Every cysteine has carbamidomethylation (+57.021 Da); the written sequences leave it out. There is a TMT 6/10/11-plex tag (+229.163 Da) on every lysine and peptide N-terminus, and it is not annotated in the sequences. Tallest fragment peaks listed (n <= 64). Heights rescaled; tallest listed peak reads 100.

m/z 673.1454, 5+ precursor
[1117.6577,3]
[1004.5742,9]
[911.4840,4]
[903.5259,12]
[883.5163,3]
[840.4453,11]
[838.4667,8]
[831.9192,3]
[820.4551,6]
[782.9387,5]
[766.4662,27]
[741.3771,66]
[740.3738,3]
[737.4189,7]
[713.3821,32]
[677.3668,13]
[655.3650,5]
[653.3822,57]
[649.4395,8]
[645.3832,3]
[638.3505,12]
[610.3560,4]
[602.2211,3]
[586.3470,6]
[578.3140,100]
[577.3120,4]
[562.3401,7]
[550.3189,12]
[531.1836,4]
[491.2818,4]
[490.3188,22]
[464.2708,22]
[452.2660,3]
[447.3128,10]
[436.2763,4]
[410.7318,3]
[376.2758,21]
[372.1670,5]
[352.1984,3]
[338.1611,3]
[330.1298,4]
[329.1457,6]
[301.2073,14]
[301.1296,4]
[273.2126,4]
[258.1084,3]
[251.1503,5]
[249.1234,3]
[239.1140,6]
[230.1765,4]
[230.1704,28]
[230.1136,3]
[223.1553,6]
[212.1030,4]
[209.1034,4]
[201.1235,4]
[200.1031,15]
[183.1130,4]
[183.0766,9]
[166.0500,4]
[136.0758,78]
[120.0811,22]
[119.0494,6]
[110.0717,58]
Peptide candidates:
  AYNYVAQEVDDYHAFQTLTHIYNK (secure)
Modifications: only the fixed ones; Chemical formula: C149[13C]8H227N35[15N]2O45; Share of listed intensity explained: 82%; Backbone bonds with an ion: 14 of 23; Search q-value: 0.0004
Peak identities: 376.2758 y1 | 490.3188 y2 | 653.3822 y3 | 766.4662 y4 | 903.5259 y5 | 452.2660 y5++ | 1004.5742 y6 | 1117.6577 y7 | 782.9387 y11++ | 301.2073 b1 | 464.2708 b2 | 578.3140 b3 | 741.3771 b4 | 840.4453 b5 | 911.4840 b6 | 273.2126 a1 | 436.2763 a2 | 550.3189 a3 | 713.3821 a4 | 200.1031 AQ internal | 209.1034 HA internal | 212.1030 QT-H2O internal | 223.1553 HI-CO internal | 230.1136 QT internal | 239.1140 TH internal | 251.1503 HI internal | 258.1084 QE internal | 301.1296 YH internal | 329.1457 AQE internal | 330.1298 VDD internal | 352.1984 LTH internal | 372.1670 YHA internal | 531.1836 DDYH internal | 110.0717 H immonium | 120.0811 F immonium | 136.0758 Y immonium | 230.1704 intact tag

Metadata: The origin of the sample is Homo sapiens. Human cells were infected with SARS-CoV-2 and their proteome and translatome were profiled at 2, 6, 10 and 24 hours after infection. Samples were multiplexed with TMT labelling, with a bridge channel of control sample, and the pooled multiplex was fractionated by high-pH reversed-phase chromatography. Conditions of this sample: run type: fraction series; material: cells; fraction: 5. Proteins were digested with trypsin. Fragmentation was carried out by HCD, with Q Exactive HF as the instrument.